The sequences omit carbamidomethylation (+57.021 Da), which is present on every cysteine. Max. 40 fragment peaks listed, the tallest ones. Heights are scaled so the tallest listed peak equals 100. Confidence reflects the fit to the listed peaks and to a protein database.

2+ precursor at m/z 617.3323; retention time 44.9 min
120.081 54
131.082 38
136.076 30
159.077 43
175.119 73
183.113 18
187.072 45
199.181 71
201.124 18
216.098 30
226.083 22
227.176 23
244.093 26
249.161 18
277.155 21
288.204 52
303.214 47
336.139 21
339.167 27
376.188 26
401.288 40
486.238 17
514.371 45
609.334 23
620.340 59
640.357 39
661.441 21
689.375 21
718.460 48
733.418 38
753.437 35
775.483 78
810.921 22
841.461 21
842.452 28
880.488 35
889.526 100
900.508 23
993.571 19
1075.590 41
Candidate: SAGENGGFLLLR (secure, 99%)
Intensity explained: 58% | Protein match: Mucin-20 (MUC20, Q8N307) | Location: 655-666 | Organism: Homo sapiens | Measured neutral mass: 1232.650 Da
Interpreted peaks: 120.081 immonium F, 131.082 a2, 159.077 b2, 175.119 y1, 187.072 internal GE, 199.181 internal LL-CO, 216.098 b3, 226.083 internal EN-H2O, 227.176 internal LL, 244.093 internal EN, 288.204 y2, 401.288 y3, 514.371 y4, 661.441 y5, 718.460 y6, 775.483 y7, 889.526 y8, 1075.590 y10

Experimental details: In terms of species, the sample is from Homo sapiens. The technique used to fragment the peptides was HCD.